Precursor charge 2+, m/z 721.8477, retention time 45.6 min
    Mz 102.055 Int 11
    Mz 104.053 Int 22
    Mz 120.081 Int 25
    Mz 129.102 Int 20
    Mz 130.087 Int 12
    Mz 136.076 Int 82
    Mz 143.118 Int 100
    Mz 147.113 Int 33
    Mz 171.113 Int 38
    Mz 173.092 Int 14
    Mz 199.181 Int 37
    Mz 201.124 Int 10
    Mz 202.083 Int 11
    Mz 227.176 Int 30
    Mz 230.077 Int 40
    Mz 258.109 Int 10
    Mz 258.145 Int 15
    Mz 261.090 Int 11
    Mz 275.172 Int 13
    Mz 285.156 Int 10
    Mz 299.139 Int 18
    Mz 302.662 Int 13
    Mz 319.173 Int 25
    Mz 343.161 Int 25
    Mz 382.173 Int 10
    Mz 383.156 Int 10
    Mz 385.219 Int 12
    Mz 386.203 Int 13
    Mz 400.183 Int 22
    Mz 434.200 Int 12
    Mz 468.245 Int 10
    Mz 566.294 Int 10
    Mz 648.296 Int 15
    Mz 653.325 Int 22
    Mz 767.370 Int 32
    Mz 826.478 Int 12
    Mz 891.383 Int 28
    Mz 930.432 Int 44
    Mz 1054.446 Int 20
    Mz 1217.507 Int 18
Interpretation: GINDLYNSYQQK (90%)
Matched intensity: 63% | Bond coverage: 9 of 11 | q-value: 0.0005 | Neutral mass: 1441.681 Da
Annotated peaks:
129.102 y1-H2O
130.087 y1-NH3
136.076 immonium Y
143.118 a2
147.113 y1
171.113 b2
202.083 int(NS)
230.077 int(ND)
258.145 y2-NH3
275.172 y2
285.156 b3
343.161 int(IND)
382.173 b4-H2O
383.156 b4-NH3
385.219 y3-H2O
386.203 y3-NH3
400.183 b4
566.294 y4
653.325 y5
767.370 y6
930.432 y7

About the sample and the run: Methodological study of metaproteomics on mouse faeces, assessing sample preparation (with or without low speed centrifugation to remove debris) and data analysis strategies such as metagenome-derived versus single-organism databases and one- versus two-step searches. Metaproteome results are compared with metagenome taxonomy and function. Recorded for this sample: organism: mouse gut metagenome; material: faeces. enzyme=trypsin. Acquired on Q Exactive HF with HCD.